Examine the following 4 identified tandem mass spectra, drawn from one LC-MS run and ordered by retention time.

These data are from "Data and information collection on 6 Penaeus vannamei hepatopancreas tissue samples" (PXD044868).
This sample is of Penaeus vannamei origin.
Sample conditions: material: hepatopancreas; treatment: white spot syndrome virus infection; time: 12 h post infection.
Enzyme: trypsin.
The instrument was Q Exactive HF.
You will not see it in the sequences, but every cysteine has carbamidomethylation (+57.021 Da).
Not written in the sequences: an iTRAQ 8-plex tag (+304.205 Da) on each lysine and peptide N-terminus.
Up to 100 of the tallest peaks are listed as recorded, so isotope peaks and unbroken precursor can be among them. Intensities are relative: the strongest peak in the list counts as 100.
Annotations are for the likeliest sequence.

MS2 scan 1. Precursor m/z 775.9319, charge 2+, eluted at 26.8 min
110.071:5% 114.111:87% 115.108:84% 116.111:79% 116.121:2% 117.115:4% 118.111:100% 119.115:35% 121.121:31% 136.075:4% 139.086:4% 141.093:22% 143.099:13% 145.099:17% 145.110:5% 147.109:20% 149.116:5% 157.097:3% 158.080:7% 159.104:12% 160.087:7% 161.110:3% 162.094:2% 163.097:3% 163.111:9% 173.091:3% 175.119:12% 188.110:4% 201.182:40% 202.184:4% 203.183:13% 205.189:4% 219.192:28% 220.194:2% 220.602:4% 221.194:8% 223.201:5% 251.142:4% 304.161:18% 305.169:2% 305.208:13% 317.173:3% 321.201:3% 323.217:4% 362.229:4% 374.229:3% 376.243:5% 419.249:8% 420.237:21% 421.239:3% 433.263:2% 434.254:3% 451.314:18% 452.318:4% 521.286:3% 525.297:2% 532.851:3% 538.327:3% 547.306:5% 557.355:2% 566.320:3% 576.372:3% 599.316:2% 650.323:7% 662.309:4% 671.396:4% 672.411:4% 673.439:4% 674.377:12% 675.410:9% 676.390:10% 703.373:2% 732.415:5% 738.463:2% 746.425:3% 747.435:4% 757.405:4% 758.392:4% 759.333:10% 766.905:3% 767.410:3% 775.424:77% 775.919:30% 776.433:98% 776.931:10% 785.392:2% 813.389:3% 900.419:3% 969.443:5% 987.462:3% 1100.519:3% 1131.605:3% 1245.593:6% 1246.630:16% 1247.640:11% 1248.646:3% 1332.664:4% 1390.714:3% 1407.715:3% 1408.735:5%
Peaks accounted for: 451.314 -> y1+ +K, 738.463 -> y4+ +SSI, 1131.605 -> y7+ +TEY, 566.320 -> y7++, 420.237 -> b1+ +D, 521.286 -> b2+ +T, 650.323 -> b3+ +E, 813.389 -> b4+ +Y, 900.419 -> b5+ +S, 987.462 -> b6+ +S, 1100.519 -> b7+ +I, 969.443 -> b6-H2O+, 785.392 -> a4+, 766.905 -> prec-H2O++, 767.410 -> prec-NH3++, 136.075 -> immonium Y, 305.208 -> intact tag, 114.111 -> reporter ion, 115.108 -> reporter ion, 116.111 -> reporter ion, 116.121 -> reporter ion, 117.115 -> reporter ion, 118.111 -> reporter ion, 119.115 -> reporter ion, 121.121 -> reporter ion, 421.239 -> b1+ 13C, 452.318 -> y1+ 13C
First choice: DTEYSSIK, probability 0.90
Taxon: Penaeus vannamei | Measured neutral mass: 1549.849 Da | Order not fixed by the main ion series: none

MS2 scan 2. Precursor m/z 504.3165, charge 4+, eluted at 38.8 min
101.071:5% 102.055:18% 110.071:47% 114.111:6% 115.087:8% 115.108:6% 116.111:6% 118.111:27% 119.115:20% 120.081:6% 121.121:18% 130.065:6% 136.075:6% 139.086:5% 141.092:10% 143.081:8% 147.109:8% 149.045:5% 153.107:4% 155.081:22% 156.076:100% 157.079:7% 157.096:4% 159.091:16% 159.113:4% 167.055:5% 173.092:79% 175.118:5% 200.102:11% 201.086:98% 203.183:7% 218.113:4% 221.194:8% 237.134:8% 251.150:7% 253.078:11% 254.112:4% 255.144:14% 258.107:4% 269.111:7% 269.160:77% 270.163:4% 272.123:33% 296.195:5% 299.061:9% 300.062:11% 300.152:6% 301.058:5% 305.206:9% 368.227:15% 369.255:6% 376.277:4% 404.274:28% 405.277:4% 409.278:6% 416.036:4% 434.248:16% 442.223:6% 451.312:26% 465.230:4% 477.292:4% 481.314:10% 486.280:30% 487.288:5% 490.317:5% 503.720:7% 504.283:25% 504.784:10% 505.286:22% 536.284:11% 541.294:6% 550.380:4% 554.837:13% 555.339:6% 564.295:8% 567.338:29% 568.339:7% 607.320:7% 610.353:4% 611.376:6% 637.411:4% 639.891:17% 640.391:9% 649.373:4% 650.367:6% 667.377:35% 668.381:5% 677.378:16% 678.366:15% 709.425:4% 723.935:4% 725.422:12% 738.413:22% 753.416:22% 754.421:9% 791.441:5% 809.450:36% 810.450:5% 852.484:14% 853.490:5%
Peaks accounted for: 451.312 -> y1+ +K, 550.380 -> y2+ +V, 637.411 -> y3+ +S, 369.255 -> b1++ +K, 490.317 -> b3++ +LE, 554.837 -> b4++ +E, 611.376 -> b5++ +L, 639.891 -> b6++ +G, 481.314 -> b3-H2O++, 723.935 -> b8-H2O++, 102.055 -> immonium E, 305.206 -> intact tag, 114.111 -> reporter ion, 115.108 -> reporter ion, 116.111 -> reporter ion, 118.111 -> reporter ion, 119.115 -> reporter ion, 121.121 -> reporter ion, 555.339 -> b4++ 13C, 640.391 -> b6++ 13C
First choice: KLEELGVSVK, probability 0.90
Taxon: Penaeus vannamei | Measured neutral mass: 2013.237 Da | Order not fixed by the main ion series: L2-E3

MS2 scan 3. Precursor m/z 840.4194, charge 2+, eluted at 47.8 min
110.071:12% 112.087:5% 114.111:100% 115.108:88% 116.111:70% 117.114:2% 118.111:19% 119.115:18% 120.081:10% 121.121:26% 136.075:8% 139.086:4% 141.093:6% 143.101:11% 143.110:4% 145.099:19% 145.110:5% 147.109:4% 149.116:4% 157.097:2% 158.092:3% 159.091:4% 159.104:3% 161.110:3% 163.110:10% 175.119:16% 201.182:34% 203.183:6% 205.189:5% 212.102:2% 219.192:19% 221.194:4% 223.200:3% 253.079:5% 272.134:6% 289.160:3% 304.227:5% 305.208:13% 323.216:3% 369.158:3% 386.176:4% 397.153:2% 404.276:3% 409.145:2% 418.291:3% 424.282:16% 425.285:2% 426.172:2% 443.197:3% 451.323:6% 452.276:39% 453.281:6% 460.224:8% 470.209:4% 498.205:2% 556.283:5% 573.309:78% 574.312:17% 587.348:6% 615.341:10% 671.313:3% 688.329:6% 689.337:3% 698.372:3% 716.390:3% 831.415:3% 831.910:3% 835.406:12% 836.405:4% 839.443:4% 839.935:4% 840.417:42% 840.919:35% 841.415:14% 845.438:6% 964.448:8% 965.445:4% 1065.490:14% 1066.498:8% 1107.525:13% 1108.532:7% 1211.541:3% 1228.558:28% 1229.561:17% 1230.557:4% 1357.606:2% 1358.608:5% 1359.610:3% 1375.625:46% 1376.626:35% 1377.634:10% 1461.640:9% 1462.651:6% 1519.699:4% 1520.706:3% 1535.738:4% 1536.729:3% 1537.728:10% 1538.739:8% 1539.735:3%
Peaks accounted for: 175.119 -> y1+ +R, 289.160 -> y2+ +N, 460.224 -> y4+ +GN, 573.309 -> y5+ +L, 688.329 -> y6+ +D, 835.406 -> y7+ +F, 964.448 -> y8+ +E, 1065.490 -> y9+ +T, 1228.558 -> y10+ +Y, 452.276 -> b1+ +F, 615.341 -> b2+ +Y, 716.390 -> b3+ +T, 845.438 -> b4+ +E, 1107.525 -> b6+ +FD, 158.092 -> y1-NH3+, 272.134 -> y2-NH3+, 386.176 -> y3-NH3+, 443.197 -> y4-NH3+, 556.283 -> y5-NH3+, 671.313 -> y6-NH3+, 1211.541 -> y10-NH3+, 698.372 -> b3-H2O+, 424.282 -> a1+, 587.348 -> a2+, 831.415 -> prec-H2O++, 840.417 -> prec++, 112.087 -> immonium R-NH3, 136.075 -> immonium Y, 114.111 -> reporter ion, 115.108 -> reporter ion, 116.111 -> reporter ion, 117.114 -> reporter ion, 118.111 -> reporter ion, 119.115 -> reporter ion, 121.121 -> reporter ion, 425.285 -> a1+ 13C, 453.281 -> b1+ 13C, 574.312 -> y5+ 13C, 689.337 -> y6+ 13C, 831.910 -> prec-H2O++ 13C, 836.405 -> y7+ 13C, 840.919 -> prec++ 13C, 841.415 -> prec++ 13C2, 965.445 -> y8+ 13C, 1066.498 -> y9+ 13C, 1108.532 -> b6+ 13C, 1229.561 -> y10+ 13C, 1230.557 -> y10+ 13C2
First choice: FYTEFDLGNNR, probability 0.99
Measured neutral mass: 1678.824 Da | Order not fixed by the main ion series: G8-N9

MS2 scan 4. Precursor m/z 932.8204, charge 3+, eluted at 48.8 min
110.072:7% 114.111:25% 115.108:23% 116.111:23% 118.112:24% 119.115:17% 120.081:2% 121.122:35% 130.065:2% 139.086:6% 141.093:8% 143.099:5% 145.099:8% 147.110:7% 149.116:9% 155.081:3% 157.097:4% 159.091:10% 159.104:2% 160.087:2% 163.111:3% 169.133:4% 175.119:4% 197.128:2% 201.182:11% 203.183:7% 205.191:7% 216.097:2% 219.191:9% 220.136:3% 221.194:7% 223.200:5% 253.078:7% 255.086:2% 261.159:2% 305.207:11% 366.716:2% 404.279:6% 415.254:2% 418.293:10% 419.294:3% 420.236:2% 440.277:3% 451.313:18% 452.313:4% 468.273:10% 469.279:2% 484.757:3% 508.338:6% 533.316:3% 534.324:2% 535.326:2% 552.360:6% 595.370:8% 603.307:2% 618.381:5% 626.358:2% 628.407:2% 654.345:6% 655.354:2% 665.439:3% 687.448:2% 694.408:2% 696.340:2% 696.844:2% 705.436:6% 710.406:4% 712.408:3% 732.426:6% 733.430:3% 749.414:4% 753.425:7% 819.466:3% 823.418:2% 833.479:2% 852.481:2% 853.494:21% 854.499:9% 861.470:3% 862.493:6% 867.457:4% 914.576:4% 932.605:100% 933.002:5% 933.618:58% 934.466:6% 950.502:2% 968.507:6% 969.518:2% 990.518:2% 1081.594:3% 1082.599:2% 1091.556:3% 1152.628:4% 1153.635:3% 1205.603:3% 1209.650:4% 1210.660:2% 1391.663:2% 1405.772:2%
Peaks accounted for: 451.313 -> y1+ +K, 508.338 -> y2+ +G, 595.370 -> y3+ +S, 732.426 -> y4+ +H, 366.716 -> y4++, 861.470 -> y5+ +E, 990.518 -> y6+ +E, 1091.556 -> y7+ +T, 1205.603 -> y8+ +N, 603.307 -> y8++, 1391.663 -> y9+ +W, 696.340 -> y9++, 468.273 -> b1+ +Y, 654.345 -> b2+ +W, 753.425 -> b3+ +V, 867.457 -> b4+ +N, 968.507 -> b5+ +T, 1081.594 -> b6+ +I, 1152.628 -> b7+ +A, 1209.650 -> b8+ +G, 1405.772 -> b10+ +PV, 950.502 -> b5-H2O+, 440.277 -> a1+, 626.358 -> a2+, 110.072 -> immonium H, 159.091 -> immonium W, 114.111 -> reporter ion, 115.108 -> reporter ion, 116.111 -> reporter ion, 118.112 -> reporter ion, 119.115 -> reporter ion, 121.122 -> reporter ion, 452.313 -> y1+ 13C, 469.279 -> b1+ 13C, 696.844 -> y9++ 13C, 733.430 -> y4+ 13C, 969.518 -> b5+ 13C, 1082.599 -> b6+ 13C, 1153.635 -> b7+ 13C, 1210.660 -> b8+ 13C
First choice: YWVNTIAGPVWNTEEHSGK, probability 0.99
Taxon: Penaeus vannamei | Measured neutral mass: 2795.439 Da | Order not fixed by the main ion series: P9-V10